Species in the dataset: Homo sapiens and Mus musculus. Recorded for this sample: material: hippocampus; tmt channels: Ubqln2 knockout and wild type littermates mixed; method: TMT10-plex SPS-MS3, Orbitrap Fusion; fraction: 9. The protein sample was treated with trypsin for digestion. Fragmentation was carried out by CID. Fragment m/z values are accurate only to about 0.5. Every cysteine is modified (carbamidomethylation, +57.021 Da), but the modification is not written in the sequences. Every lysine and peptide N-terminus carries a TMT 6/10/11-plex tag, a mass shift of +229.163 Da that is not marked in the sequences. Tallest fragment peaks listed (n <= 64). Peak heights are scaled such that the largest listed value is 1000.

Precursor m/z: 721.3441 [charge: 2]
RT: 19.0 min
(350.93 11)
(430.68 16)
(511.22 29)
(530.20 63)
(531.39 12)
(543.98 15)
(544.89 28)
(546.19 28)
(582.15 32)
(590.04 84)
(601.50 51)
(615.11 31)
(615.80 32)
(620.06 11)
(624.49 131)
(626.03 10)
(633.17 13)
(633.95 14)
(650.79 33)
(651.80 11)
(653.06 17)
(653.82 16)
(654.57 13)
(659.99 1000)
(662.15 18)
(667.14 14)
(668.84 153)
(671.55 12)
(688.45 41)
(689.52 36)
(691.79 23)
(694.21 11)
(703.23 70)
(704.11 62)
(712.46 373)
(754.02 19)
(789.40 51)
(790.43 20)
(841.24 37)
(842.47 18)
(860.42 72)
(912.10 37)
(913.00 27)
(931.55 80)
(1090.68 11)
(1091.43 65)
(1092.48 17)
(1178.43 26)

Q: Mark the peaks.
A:
| m/z | ion |
|---|---|
| 712.46 | prec-H2O 2+ |
| 931.55 | b8 |
| 860.42 | b7 |
| 1091.43 | b9 |
| 530.20 | b3 |
| 789.40 | b6 |
| 601.50 | b4 |
| 688.45 | b5 |
| 841.24 | y9 |
| 582.15 | y6 |
| 511.22 | y5 |
| 1178.43 | b10 |
| 790.43 | b6 M+1 |
| 1092.48 | b9 M+1 |
| 531.39 | b3 M+1 |

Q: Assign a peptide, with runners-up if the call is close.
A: SNVASTAACSSAS
Chance of being right: 99%
Close rivals: none